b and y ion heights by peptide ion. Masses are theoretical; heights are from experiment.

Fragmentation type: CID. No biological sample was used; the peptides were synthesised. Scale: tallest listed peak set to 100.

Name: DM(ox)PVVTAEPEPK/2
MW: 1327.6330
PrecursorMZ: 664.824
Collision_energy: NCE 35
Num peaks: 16
244.166 3 y2
263.070 19 b2
459.191 20 b4
470.261 16 y4
533.793 57 y10^2
558.259 24 b5
599.304 12 y5
607.310 3 y11^2
670.341 3 y6
730.344 6 b7
771.388 44 y7
859.387 10 b8
870.457 38 y8
969.525 3 y9
1066.578 100 y10
1085.482 4 b10

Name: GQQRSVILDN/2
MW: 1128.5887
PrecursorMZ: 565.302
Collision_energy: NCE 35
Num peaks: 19
186.087 3 b2
248.088 33 y2
279.143 1 b5^2
361.172 60 y3
385.219 9 b7^2
441.761 14 b8^2
470.247 7 b4
472.762 3 y8^2
474.256 27 y4
499.275 61 b9^2
557.279 56 b5
573.324 2 y5
656.347 37 b6
660.356 5 y6
769.432 100 b7
816.457 3 y7
882.516 95 b8
944.516 6 y8
997.543 12 b9

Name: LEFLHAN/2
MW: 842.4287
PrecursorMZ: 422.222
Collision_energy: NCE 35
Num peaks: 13
204.098 1 y2
243.134 50 b2
301.158 2 y5^2
341.157 6 y3
356.195 4 b6^2
365.680 4 y6^2
390.202 7 b3
454.241 8 y4
503.286 1 b4
601.309 100 y5
640.345 4 b5
711.382 5 b6
730.352 8 y6

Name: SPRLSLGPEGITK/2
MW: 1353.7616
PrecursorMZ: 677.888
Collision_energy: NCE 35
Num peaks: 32
248.160 34 y2
322.684 1 y6^2
327.700 2 b6^2
341.193 9 b3
351.195 2 y7^2
361.245 5 y3
404.737 3 b8^2
407.737 3 y8^2
418.266 46 y4
451.253 1 y9^2
454.277 14 b4
469.259 5 b9^2
497.769 35 b10^2
507.795 3 y10^2
541.309 10 b5
547.309 5 y5
554.311 9 b11^2
585.846 30 y11^2
604.835 22 b12^2
634.372 11 y12^2
644.361 16 y6
654.393 41 b6
701.383 27 y7
711.415 29 b7
808.468 3 b8
814.467 15 y8
901.499 12 y9
937.510 68 b9
994.532 47 b10
1014.583 18 y10
1107.616 100 b11
1208.663 26 b12

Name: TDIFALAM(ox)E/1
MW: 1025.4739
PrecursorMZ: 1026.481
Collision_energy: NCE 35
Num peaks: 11
295.096 2 y2
366.133 6 y3
479.217 19 y4
548.271 13 b5
550.254 22 y5
661.356 56 b6
697.323 22 y6
732.393 74 b7
810.407 10 y7
879.428 100 b8
925.434 2 y8

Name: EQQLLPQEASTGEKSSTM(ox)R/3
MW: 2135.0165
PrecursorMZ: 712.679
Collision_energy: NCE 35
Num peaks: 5
612.335 2 b5
762.852 100 y14^2
819.394 42 y15^2
875.936 10 y16^2
939.965 9 y17^2